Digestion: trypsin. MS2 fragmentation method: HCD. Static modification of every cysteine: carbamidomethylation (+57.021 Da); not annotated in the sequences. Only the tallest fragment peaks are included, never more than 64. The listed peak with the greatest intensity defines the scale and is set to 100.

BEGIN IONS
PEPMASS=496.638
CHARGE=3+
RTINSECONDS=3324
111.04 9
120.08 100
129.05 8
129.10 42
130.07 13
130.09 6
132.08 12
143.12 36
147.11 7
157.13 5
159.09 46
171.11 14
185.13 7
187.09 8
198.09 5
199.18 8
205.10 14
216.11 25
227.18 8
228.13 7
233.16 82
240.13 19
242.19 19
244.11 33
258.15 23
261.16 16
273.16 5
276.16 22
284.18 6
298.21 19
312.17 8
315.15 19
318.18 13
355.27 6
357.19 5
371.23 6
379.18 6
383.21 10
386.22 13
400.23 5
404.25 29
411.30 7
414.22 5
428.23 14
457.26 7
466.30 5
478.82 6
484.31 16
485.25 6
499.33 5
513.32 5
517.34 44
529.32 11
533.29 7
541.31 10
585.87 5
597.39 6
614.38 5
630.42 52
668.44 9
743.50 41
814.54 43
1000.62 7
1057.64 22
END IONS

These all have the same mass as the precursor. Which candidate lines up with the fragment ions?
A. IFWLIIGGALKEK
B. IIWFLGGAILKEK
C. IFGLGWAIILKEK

IFGLGWAIILKEK, candidate C. Matched b and y ions stand at 6 for A, 6 for B and 14 for C.

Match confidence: 99%
Matched peaks: 120.08 imm F; 129.10 y1-H2O; 130.09 y1-NH3; 143.12 internal-GL-CO; 147.11 y1; 157.13 internal-AI-CO; 159.09 imm W; 171.11 internal-GL; 185.13 internal-AI; 199.18 internal-II-CO; 205.10 internal-FG; 216.11 internal-GW-CO; 227.18 internal-II; 228.13 internal-GLG; 233.16 a2; 242.19 internal-LK; 244.11 internal-GW; 258.15 y2-H2O; 261.16 b2; 276.16 y2; 298.21 internal-AII; 315.15 internal-GWA; 318.18 b3; 355.27 internal-ILK; 357.19 internal-LGW; 404.25 y3; 411.30 internal-AIIL; 414.22 internal-GLGW; 428.23 internal-LGWA; 484.31 internal-ILKE; 499.33 y4-H2O; 517.34 y4; 529.32 y9++; 585.87 y10++; 614.38 y11++; 630.42 y5; 743.50 y6; 814.54 y7; 1000.62 y8; 1057.64 y9